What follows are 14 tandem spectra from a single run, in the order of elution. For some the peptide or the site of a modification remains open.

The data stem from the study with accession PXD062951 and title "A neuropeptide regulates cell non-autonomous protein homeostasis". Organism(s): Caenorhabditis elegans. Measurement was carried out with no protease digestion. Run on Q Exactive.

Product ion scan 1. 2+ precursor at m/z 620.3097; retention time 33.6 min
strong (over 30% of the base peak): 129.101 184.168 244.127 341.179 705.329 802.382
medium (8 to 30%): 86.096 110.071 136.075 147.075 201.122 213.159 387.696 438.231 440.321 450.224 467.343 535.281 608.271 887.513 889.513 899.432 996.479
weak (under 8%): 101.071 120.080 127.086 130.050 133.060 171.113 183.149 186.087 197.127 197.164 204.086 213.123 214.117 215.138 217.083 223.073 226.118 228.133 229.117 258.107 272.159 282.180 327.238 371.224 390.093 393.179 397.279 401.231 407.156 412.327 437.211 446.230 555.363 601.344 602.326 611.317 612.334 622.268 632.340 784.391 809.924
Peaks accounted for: 147.08 -> y1, 244.13 -> y2, 341.18 -> y3, 438.23 -> y4, 535.28 -> y5, 632.34 -> y6, 608.27 -> b8, 705.33 -> b9, 802.38 -> b10, 899.43 -> b11, 996.48 -> b12, 130.05 -> y1-NH3, 226.12 -> y2-H2O, 127.09 -> a2, 186.09 -> int(GQ), 101.07 -> immonium Q
Ranked matches:
1) GPPGGGQGPPPPPQ	90%
Protein's organism: Caenorhabditis elegans; Stretches of unproven order: G1-G8

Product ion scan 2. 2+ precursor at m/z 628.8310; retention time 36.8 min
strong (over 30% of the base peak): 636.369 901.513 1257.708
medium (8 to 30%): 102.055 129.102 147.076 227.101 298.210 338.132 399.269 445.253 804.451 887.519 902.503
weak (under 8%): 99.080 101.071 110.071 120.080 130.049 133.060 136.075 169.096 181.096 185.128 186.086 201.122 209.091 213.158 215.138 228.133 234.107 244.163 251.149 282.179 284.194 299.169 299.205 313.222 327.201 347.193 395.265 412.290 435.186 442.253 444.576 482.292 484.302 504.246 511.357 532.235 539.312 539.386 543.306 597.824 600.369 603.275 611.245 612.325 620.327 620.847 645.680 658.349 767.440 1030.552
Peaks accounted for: 244.16 -> y2, 539.31 -> y5, 636.37 -> y6, 804.45 -> y8, 901.51 -> y9, 1030.55 -> y10, 227.10 -> b2, 129.10 -> y1-H2O, 327.20 -> y3-H2O, 442.25 -> y9-H2O 2+, 209.09 -> b2-H2O, 338.13 -> b3-H2O, 435.19 -> b4-H2O, 532.24 -> b5-H2O, 603.28 -> b6-H2O, 102.06 -> a1, 620.33 -> parent-NH3 2+, 169.10 -> int(PA)
Ranked matches:
1) EPEPPAPPPTPK	98%
Protein's organism: Caenorhabditis elegans; Stretches of unproven order: E1-P2, P5-A6, P8-T10, P11-K12

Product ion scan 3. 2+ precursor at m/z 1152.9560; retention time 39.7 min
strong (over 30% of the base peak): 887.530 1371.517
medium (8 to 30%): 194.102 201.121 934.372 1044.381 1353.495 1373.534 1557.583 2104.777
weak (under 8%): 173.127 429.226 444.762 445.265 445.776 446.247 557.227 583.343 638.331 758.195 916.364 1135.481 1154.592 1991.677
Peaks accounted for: 557.23 -> y5, 1044.38 -> y9, 1371.52 -> y12, 1557.58 -> y14, 1991.68 -> y18, 2104.78 -> y19, 201.12 -> b2, 429.23 -> b4, 934.37 -> b9, 1353.50 -> y12-H2O, 916.36 -> b9-H2O, 173.13 -> a2
Ranked matches:
1) TVLDGDM[+15.9949]GEPTEDQEDTNDHA	90%
Protein's organism: Caenorhabditis elegans; Stretches of unproven order: T1-V2, G5-M7, G8-E9, P10-E12, D13-D16, T17-A21

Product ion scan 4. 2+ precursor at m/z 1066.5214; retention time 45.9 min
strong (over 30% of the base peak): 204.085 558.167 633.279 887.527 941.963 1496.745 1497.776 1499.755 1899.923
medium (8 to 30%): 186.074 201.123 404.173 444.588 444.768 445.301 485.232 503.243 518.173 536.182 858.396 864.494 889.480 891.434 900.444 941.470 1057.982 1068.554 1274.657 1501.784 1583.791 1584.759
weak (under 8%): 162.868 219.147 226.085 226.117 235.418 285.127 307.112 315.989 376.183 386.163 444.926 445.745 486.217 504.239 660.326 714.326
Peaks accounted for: 1274.66 -> y12, 1499.76 -> y14, 376.18 -> b3, 504.24 -> b4, 633.28 -> b5, 858.40 -> b7, 1496.75 -> b13, 1583.79 -> b14, 1899.92 -> b17, 891.43 -> b16-NH3 2+, 941.47 -> b17-H2O 2+, 941.96 -> b17-NH3 2+, 219.15 -> a2, 201.12 -> int(IS), 226.12 -> int(PQ), 404.17 -> int(SSQT), 486.22 -> int(VEQE)
Ranked matches:
1) FVEQEPQPAKQTISSQTVD	90%
Protein's organism: Caenorhabditis elegans; Stretches of unproven order: F1-E3, P6-Q7, P8-I13, S15-T17, V18-D19

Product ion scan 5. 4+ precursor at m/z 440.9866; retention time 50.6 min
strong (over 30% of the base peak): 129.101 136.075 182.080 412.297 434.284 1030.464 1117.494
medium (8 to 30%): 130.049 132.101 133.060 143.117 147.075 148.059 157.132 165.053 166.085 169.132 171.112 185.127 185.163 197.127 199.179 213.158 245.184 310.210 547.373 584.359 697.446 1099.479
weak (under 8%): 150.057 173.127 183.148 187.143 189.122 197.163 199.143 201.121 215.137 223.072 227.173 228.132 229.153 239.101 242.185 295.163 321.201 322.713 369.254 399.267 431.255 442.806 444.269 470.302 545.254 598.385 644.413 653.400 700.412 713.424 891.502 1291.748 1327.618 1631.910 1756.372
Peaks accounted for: 321.20 -> y2, 434.28 -> y3, 547.37 -> y4, 644.41 -> y5, 322.71 -> y5 2+, 1030.46 -> b9, 1117.49 -> b10, 1327.62 -> b12, 1099.48 -> b10-H2O
Ranked matches:
1) SDRPTRAMDSPLIRF-[-0.9840]	90%
Protein's organism: Caenorhabditis elegans; Stretches of unproven order: S1-D9, R14-F15

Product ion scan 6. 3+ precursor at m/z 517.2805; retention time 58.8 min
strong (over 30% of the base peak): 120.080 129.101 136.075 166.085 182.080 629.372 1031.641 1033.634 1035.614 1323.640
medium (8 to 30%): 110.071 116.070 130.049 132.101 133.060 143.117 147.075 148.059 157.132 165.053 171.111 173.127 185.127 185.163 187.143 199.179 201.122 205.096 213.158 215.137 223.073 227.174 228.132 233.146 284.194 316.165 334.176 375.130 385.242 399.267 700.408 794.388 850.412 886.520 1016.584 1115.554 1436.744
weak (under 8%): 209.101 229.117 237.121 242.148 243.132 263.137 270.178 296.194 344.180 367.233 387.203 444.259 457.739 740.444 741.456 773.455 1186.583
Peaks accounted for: 166.09 -> y1, 263.14 -> y2, 629.37 -> y5, 700.41 -> y6, 1115.55 -> y9, 1186.58 -> y10, 1323.64 -> y11, 1436.74 -> y12, 227.17 -> b2, 344.18 -> b6 2+, 850.41 -> b7, 199.18 -> a2, 110.07 -> immonium H, 120.08 -> immonium F, 136.08 -> immonium Y
Ranked matches:
1) IIHAHDYAPRLPF	99%
Protein's organism: Caenorhabditis elegans; Stretches of unproven order: H5-D6, P9-L11

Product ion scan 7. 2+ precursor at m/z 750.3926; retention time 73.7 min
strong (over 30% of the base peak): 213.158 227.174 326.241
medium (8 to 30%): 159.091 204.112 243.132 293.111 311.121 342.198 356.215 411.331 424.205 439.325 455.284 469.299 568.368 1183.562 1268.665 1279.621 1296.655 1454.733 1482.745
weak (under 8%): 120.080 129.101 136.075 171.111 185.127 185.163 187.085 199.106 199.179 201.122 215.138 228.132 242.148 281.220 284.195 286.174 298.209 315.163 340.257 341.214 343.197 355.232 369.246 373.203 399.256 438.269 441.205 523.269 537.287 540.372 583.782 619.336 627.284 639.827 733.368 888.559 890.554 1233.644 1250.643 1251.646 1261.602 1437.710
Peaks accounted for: 204.11 -> y1, 199.11 -> b2, 441.21 -> b4, 627.28 -> b5, 1296.66 -> b11, 583.78 -> b10-NH3 2+, 1279.62 -> b11-NH3, 639.83 -> b11-H2O 2+, 171.11 -> a2, 1268.67 -> a11, 159.09 -> immonium W
Ranked matches:
1) TPQNWNKLNSLW-[-0.9840]	45%
2) something unlisted	55%

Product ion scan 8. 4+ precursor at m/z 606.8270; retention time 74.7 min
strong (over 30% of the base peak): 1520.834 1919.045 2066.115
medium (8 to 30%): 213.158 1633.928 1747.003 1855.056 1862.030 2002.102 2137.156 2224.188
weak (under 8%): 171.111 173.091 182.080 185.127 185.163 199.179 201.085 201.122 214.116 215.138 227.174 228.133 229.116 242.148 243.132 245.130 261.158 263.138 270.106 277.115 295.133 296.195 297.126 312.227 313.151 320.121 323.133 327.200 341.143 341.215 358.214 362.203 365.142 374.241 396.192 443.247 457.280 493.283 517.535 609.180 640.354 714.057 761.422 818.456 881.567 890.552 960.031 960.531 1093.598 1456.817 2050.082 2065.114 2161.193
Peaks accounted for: 1093.60 -> y10, 1520.83 -> y14, 1633.93 -> y15, 1747.00 -> y16, 1862.03 -> y17, 1919.05 -> y18, 960.03 -> y18 2+, 640.35 -> y18 3+, 2066.12 -> y19, 2137.16 -> y20, 2224.19 -> y21, 201.09 -> b2, 1855.06 -> y18-CH4SO, 270.11 -> b3-H2O, 341.14 -> b4-H2O, 173.09 -> a2, 171.11 -> int(IG), 199.18 -> int(II-CO), 201.12 -> int(DI-CO), 215.14 -> int(EL-CO), 227.17 -> int(II), 228.13 -> int(GLG), 229.12 -> int(DI), 243.13 -> int(EL), 320.12 -> int(FGD), 960.53 -> y18 2+ iso1
Ranked matches:
1) EASAFGDIIGELKGKGLGGRM[+15.9949]RF-[-0.9840]	90%
Protein's organism: Caenorhabditis elegans; Stretches of unproven order: E1-A2, G10-K13, G14-F23

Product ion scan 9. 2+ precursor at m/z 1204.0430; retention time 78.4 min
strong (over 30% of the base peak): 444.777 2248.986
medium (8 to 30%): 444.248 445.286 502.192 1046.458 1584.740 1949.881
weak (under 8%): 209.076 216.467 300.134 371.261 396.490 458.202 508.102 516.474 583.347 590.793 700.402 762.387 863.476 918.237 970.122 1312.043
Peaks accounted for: 700.40 -> y6, 1584.74 -> y13, 2248.99 -> y19, 458.20 -> b5, 300.13 -> int(APM), 502.19 -> int(PMASD)
Ranked matches:
1) SAPMASDYGNQFQM[+15.9949]YNRLIDA-[-0.9840]	90%
Protein's organism: Caenorhabditis elegans; Stretches of unproven order: S1-A2, P3-A5, S6-Y8, G9-Y15, N16-A21

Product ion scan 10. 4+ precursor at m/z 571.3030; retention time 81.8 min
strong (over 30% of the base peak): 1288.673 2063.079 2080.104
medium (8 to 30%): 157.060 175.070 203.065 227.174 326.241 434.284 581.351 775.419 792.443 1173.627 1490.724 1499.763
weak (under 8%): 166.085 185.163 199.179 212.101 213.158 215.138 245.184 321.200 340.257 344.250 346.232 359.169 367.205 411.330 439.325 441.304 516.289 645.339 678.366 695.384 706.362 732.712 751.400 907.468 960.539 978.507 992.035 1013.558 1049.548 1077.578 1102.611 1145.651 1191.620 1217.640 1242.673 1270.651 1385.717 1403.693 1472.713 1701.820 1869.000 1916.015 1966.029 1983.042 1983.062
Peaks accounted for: 321.20 -> y2, 434.28 -> y3, 581.35 -> y4, 792.44 -> y6, 907.47 -> y7, 978.51 -> y8, 1049.55 -> y9, 1869.00 -> y16, 1983.06 -> y17, 992.04 -> y17 2+, 2080.10 -> y18, 203.07 -> b2, 1490.72 -> b14, 1701.82 -> b16, 678.37 -> y5-NH3, 775.42 -> y6-NH3, 1288.67 -> y12-NH3, 1966.03 -> y17-NH3, 2063.08 -> y18-NH3, 1472.71 -> b14-H2O, 175.07 -> a2, 212.10 -> int(PN), 359.17 -> int(PNF)
Ranked matches:
1) SDPNFLRFGKAAADPNFLRF-[-0.9840]	99%
Protein's organism: Caenorhabditis elegans; Stretches of unproven order: S1-D2, F5-A11, P15-N16, R19-F20

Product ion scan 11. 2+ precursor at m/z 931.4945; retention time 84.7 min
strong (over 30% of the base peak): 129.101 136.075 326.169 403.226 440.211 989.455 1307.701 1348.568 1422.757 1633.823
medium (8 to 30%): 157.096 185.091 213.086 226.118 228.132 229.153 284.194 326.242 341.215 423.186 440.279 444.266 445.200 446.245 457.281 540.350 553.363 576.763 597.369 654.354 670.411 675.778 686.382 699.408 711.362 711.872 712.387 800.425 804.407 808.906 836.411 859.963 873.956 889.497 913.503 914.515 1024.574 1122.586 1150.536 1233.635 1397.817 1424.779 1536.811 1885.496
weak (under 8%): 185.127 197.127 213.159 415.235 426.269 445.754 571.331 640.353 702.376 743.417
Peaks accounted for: 229.15 -> y2, 1422.76 -> y14, 1536.81 -> y15, 213.09 -> b2, 326.17 -> b3, 440.21 -> b4, 1150.54 -> b10, 1633.82 -> b16, 873.96 -> b17 2+, 1307.70 -> y13-H2O, 654.35 -> y13-H2O 2+, 423.19 -> b4-NH3, 808.91 -> b16-NH3 2+, 185.09 -> a2
Ranked matches:
1) DPLNPGEWQLGAGGKILP	90%
Protein's organism: Caenorhabditis elegans; Stretches of unproven order: D1-P2, P5-L10, G11-I16

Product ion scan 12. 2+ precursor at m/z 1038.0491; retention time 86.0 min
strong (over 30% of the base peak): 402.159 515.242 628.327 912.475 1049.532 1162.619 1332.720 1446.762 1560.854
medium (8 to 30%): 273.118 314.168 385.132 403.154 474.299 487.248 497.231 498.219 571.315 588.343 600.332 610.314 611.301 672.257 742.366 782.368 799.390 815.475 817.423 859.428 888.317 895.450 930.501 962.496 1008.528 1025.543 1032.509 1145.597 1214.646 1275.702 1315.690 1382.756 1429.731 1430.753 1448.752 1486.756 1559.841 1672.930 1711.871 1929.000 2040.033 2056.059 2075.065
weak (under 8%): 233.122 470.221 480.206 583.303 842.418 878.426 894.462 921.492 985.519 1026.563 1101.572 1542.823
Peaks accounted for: 1560.85 -> y15, 273.12 -> b3, 402.16 -> b4, 515.24 -> b5, 628.33 -> b6, 742.37 -> b7, 799.39 -> b8, 912.48 -> b9, 1025.54 -> b10, 1486.76 -> b14, 921.49 -> b17 2+, 1929.00 -> b18, 571.32 -> y6-H2O, 1032.51 -> y10-H2O, 1145.60 -> y11-H2O, 1315.69 -> y13-H2O, 1429.73 -> y14-H2O, 1542.82 -> y15-H2O, 985.52 -> y19-H2O 2+, 385.13 -> b4-NH3, 497.23 -> b5-H2O, 498.22 -> b5-NH3, 610.31 -> b6-H2O, 611.30 -> b6-NH3, 782.37 -> b8-NH3, 894.46 -> b9-H2O, 895.45 -> b9-NH3, 1008.53 -> b10-NH3, 1711.87 -> b16-NH3, 487.25 -> a5, 600.33 -> a6, 2075.07 -> parent, 314.17 -> int(AEL)
Ranked matches:
1) SNAELINGLLSM[+15.9949]NLNKLSGA	99%
Protein's organism: Caenorhabditis elegans; Stretches of unproven order: S1-A3, S11-L14, N15-L17, G19-A20

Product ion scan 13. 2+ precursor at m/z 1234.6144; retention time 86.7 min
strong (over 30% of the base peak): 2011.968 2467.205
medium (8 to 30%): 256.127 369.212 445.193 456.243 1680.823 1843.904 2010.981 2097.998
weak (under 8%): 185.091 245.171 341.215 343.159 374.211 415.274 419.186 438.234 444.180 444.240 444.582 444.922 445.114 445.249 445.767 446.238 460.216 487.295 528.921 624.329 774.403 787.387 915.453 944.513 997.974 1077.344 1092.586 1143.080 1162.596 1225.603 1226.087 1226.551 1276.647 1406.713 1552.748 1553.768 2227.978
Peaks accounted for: 1092.59 -> y10, 1406.71 -> y13, 1553.77 -> y14, 185.09 -> b2, 256.13 -> b3, 369.21 -> b4, 456.24 -> b5, 624.33 -> b7, 787.39 -> b8, 915.45 -> b9, 997.97 -> y18-H2O 2+, 438.23 -> b5-H2O, 341.22 -> a4, 1225.60 -> parent-H2O 2+, 1226.09 -> parent-NH3 2+
Ranked matches:
1) SPAISPAYQFENAFGLSEALERA	90%
Protein's organism: Caenorhabditis elegans; Stretches of unproven order: S1-P2, P6-A7, E11-A13, F14-A23

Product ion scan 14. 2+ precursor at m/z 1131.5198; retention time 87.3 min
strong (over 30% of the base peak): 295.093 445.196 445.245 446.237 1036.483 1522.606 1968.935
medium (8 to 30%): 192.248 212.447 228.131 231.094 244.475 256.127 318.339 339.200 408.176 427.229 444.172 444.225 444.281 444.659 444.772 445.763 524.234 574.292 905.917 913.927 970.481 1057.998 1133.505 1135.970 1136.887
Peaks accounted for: -
Ranked matches: no peptide assigned